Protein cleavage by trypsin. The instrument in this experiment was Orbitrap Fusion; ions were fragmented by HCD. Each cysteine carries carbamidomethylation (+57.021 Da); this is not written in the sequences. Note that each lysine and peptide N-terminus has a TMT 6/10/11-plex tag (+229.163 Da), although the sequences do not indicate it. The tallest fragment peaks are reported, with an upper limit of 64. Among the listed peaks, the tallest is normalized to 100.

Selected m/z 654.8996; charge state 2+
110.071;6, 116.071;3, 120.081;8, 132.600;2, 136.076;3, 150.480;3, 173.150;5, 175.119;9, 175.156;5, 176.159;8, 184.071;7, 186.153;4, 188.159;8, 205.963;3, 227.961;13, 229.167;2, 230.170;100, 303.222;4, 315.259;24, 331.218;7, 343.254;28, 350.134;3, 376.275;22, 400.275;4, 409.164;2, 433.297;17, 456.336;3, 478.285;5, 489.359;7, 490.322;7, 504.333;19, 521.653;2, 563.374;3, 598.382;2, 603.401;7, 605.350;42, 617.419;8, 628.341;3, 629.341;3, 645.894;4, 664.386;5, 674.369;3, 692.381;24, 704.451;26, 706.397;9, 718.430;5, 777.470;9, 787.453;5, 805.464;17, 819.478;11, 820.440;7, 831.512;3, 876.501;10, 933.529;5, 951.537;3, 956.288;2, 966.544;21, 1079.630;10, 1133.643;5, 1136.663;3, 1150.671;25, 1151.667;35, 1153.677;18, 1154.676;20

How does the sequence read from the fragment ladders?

The precursor ion (m/z 654.8996, charge 2+) has a neutral mass of 1307.785 Da.

Beginning at water plus a proton (19.018), read the y ions from the C-terminus:
y1 376.275: +357.257 = K(+229.16)
y2 433.297: +57.022 = G
y3 504.333: +71.036 = A
y4 617.419: +113.086 = L/I
y5 704.451: +87.032 = S
y6 819.478: +115.027 = D
y7 966.544: +147.066 = F
Last y ion to MH+: 342.25 = L/I with the terminal +229.16

b fragments, read from the N-terminus, starting with one proton (1.007):
b1 343.254: +342.247 = L/I with the terminal +229.16
b2 490.322: +147.068 = F
b3 605.350: +115.028 = D
b4 692.381: +87.031 = S
b5 805.464: +113.083 = L/I
b6 876.501: +71.037 = A
b7 933.529: +57.028 = G
The last b ion falls 357.25 short of MH+ minus water, which corresponds to K(+229.16)

Record: peptide LFDSIAGK, matched; mass 1307.785 Da, calculated. These steps cannot tell L from I.

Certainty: 99%
Matched peaks: Imm-F = 120.08; intact tag = 230.17; a_1 = 315.26; b_1 = 343.25; internal FDS = 350.13; y_1 = 376.28; y_2 = 433.30; b_2 = 490.32; y_3 = 504.33; b_3 = 605.35; y_4 = 617.42; prec-H2O++ = 645.89; a_4 = 664.39; b_4-H2O = 674.37; b_4 = 692.38; y_5 = 704.45; a_5 = 777.47; b_5-H2O = 787.45; b_5 = 805.46; y_6 = 819.48; b_6 = 876.50; b_7 = 933.53; y_7 = 966.54